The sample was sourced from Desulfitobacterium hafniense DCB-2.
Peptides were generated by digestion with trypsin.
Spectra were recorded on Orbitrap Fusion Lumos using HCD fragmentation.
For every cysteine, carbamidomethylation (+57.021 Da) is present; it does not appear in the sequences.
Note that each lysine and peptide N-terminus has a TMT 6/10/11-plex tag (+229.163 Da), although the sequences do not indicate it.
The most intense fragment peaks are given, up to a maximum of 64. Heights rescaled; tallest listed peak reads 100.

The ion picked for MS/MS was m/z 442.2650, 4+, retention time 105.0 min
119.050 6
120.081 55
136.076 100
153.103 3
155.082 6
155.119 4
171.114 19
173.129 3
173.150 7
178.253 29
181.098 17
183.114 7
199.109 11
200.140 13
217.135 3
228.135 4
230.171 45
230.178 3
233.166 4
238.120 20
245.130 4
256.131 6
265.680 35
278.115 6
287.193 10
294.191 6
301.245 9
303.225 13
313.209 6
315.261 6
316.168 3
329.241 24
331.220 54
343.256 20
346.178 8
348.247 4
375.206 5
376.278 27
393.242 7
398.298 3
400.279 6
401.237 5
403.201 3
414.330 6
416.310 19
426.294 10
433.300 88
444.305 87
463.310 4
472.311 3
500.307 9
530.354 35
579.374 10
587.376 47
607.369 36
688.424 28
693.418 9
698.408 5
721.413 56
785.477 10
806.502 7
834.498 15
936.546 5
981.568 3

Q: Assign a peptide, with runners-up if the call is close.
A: TIYNLFPTGPGK
Probability correct: 0.99

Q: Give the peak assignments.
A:
120.081,immonium F
136.076,immonium Y
155.082,int(GP)
171.114,int(PT-CO)
181.098,int(PT-H2O)
199.109,int(PT)
200.140,int(NL-CO)
217.135,int(FP-CO)
228.135,int(NL)
230.171,intact tag
238.120,int(PTG-H2O)
245.130,int(FP)
256.131,int(PTG)
265.680,y(3)²⁺
278.115,int(YN)
294.191,y(4)²⁺
303.225,a(1)
331.220,b(1)
346.178,int(FPT)
375.206,int(NLF)
376.278,y(1)
393.242,y(6)²⁺
403.201,int(FPTG)
416.310,a(2)
426.294,b(2)-H2O
433.300,y(2)
444.305,b(2)
530.354,y(3)
579.374,a(3)
587.376,y(4)
607.369,b(3)
688.424,y(5)
693.418,a(4)
721.413,b(4)
785.477,y(6)
806.502,a(5)
834.498,b(5)
981.568,b(6)

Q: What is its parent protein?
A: Sulfur relay protein, TusE/DsrC/DsvC family (Dhaf_0261, B8G0R0), residues 79 to 90.

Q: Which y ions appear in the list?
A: y1, y2, y3, y4, y5 and y6.